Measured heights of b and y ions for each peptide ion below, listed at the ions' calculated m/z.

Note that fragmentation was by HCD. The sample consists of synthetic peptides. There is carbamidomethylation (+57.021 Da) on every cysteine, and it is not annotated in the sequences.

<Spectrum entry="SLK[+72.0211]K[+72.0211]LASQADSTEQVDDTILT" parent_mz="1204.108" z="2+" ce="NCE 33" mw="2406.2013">
<mzs>401.239 601.356 714.440 785.477 1071.604 1186.631 233.150 872.509 1000.567 201.123 1374.711</mzs>
<intensities>100 52 51 37 16 15 13 10 9 8 7</intensities>
<ann>"b3" "b4" "b5" "b6" "b9" "b10" "y2" "b7" "b8" "b2" "b12"</ann>
</Spectrum>

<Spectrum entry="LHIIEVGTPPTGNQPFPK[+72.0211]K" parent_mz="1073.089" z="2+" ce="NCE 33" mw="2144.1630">
<mzs>251.150 364.234 1282.679 444.282 1440.748 606.361 688.403 705.429 477.318 863.499 1185.626 987.526 1539.817 1668.859 1383.727 762.451 816.461 1781.943 930.504 147.113 347.229</mzs>
<intensities>100 88 66 49 21 20 19 16 12 9 8 7 7 7 6 6 5 4 4 3 3</intensities>
<ann>"b2" "b3" "y11" "y3" "y13" "b5" "y5" "b6" "b4" "b8" "y10" "y8" "y14" "y15" "y12" "b7" "y6" "y16" "y7" "y1" "y2"</ann>
</Spectrum>

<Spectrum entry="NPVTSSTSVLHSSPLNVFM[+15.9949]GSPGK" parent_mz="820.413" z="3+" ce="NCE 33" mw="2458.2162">
<mzs>301.187 311.171 1162.593 212.103 1336.657 1075.033 1024.510 147.113 1249.625 739.344 592.276 388.219 445.241 980.993 737.361 1473.715 204.134 886.954 605.807</mzs>
<intensities>100 75 51 46 43 40 39 32 30 22 19 18 17 17 16 16 14 13 12</intensities>
<ann>"y3" "b3" "y11" "b2" "y13" "y21++" "y20++" "y1" "y12" "y7" "y6" "y4" "y5" "y19++" "y14++" "y14" "y2" "y17++" "b12++"</ann>
</Spectrum>

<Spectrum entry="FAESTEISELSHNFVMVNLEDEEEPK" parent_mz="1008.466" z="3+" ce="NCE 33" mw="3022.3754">
<mzs>244.166 219.113 1102.490 1201.558 1332.599 348.155 875.363 147.113 746.320 502.251 988.447 631.293 1578.736 1692.779 1123.518 373.208 316.150 1431.667 723.331 915.422 435.187</mzs>
<intensities>100 70 43 37 33 29 28 23 23 19 18 16 14 13 12 11 11 9 9 9 7</intensities>
<ann>"y2" "b2" "y9" "y10" "y11" "b3" "y7" "y1" "y6" "y4" "y8" "y5" "y13" "y14" "y19++" "y3" "y5++" "y12" "b13++" "y15++" "b4"</ann>
</Spectrum>

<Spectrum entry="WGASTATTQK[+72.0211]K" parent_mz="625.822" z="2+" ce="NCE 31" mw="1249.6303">
<mzs>1064.558 244.108 936.500 677.383 849.468 315.145 748.420 347.229 1007.537 402.177 147.113 576.335 475.287 574.262 904.416 503.225</mzs>
<intensities>100 89 68 65 64 62 54 53 40 37 37 32 18 4 4 3</intensities>
<ann>"y10" "b2" "y8" "y5" "y7" "b3" "y6" "y2" "y9" "b4" "y1" "y4" "y3" "b6" "b9" "b5"</ann>
</Spectrum>

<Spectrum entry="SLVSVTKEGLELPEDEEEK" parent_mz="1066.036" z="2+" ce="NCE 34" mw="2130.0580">
<mzs>875.363 201.123 1287.595 988.447 300.192 387.224 1645.780 1416.638 649.268 1117.490 147.113 534.241 1544.733 405.198 276.155 823.394 778.310 587.340</mzs>
<intensities>100 52 25 23 20 18 17 17 14 12 12 11 8 8 8 6 6 6</intensities>
<ann>"y7" "b2" "y11" "y8" "b3" "b4" "y14" "y12" "y5" "y9" "y1" "y4" "y13" "y3" "y2" "y14++" "y6" "b6"</ann>
</Spectrum>

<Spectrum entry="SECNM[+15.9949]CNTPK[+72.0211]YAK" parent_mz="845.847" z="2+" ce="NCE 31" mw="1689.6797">
<mzs>678.382 381.213 218.150 147.113 893.473 779.430 217.082 581.329 912.264 657.794 1013.312 1314.582</mzs>
<intensities>100 72 59 47 26 24 17 10 7 2 1 1</intensities>
<ann>"y5" "y3" "y2" "y1" "y7" "y6" "b2" "y4" "b7" "y10++" "b8" "y10"</ann>
</Spectrum>

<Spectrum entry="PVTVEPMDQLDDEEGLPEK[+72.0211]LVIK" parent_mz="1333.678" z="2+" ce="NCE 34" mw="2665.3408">
<mzs>898.561 298.176 197.128 526.287 397.245 1068.666 472.349 260.197 672.465 359.265 147.113 1197.709 1556.805 1326.751 1441.778 623.340 1011.645 1669.889 997.466 1110.550 869.407 1340.604</mzs>
<intensities>100 93 53 47 28 22 19 17 14 13 12 11 8 6 6 6 6 5 5 5 4 3</intensities>
<ann>"y7" "b3" "b2" "b5" "b4" "y9" "y4" "y2" "y5" "y3" "y1" "y10" "y13" "y11" "y12" "b6" "y8" "y14" "b9" "b10" "b8" "b12"</ann>
</Spectrum>

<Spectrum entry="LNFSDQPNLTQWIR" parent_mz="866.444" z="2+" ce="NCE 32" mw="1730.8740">
<mzs>1027.568 228.134 175.119 1155.627 1270.654 1357.686 703.389 474.282 288.203 375.203 602.341 1504.754 930.516 514.288 462.235 705.320 577.262 752.881 1029.500 816.473</mzs>
<intensities>100 89 38 21 21 17 17 17 11 8 8 7 6 6 5 4 3 1 1 1</intensities>
<ann>"y8" "b2" "y1" "y9" "y10" "y11" "y5" "y3" "y2" "b3" "y4" "y12" "y7" "y8++" "b4" "b6" "b5" "y12++" "b9" "y6"</ann>
</Spectrum>

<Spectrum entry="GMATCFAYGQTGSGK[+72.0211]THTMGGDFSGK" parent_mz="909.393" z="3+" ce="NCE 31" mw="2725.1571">
<mzs>912.913 189.069 994.444 1029.963 438.235 667.305 291.166 899.393 820.373 1103.497 260.106 798.345 769.849 204.134 1036.452 1137.499 361.154 610.283 1538.690 741.338 884.402 553.262 697.822 1394.637 1639.738 1481.669 147.113 569.253 739.290 518.729 1245.503 450.200 1824.818 521.185 1183.512 1767.797 334.156 959.375 1987.881</mzs>
<intensities>100 87 53 53 47 45 45 41 40 40 39 38 37 36 30 25 21 17 16 15 15 13 10 10 9 8 8 5 5 5 3 3 3 3 3 2 2 2 1</intensities>
<ann>"y18++" "b2" "y19++" "y20++" "y4" "y7" "y3" "y9" "y16++" "y21++" "b3" "y8" "y15++" "y2" "y10" "y11" "b4" "y6" "y15" "y14++" "y17++" "y5" "y13++" "y13" "y16" "y14" "y1" "y11++" "b7" "y10++" "b12" "y9++" "y18" "b5" "y22++" "y17" "y7++" "b9" "y19"</ann>
</Spectrum>

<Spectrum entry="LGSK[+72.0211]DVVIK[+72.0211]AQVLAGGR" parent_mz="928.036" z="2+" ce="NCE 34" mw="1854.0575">
<mzs>1084.625 1084.647 1183.716 971.563 771.447 1397.811 1282.784 573.288 473.283 700.410 175.119 289.162 360.199 672.356 572.352 258.145 458.261 232.140 171.113 884.509</mzs>
<intensities>100 100 88 80 59 34 25 23 21 21 19 17 17 17 12 6 5 5 4 3</intensities>
<ann>"b9" "y10" "y11" "y9" "y8" "y13" "y12" "b5" "y5" "y7" "y1" "y3" "y4" "b6" "y6" "b3" "b4" "y2" "b2" "b8"</ann>
</Spectrum>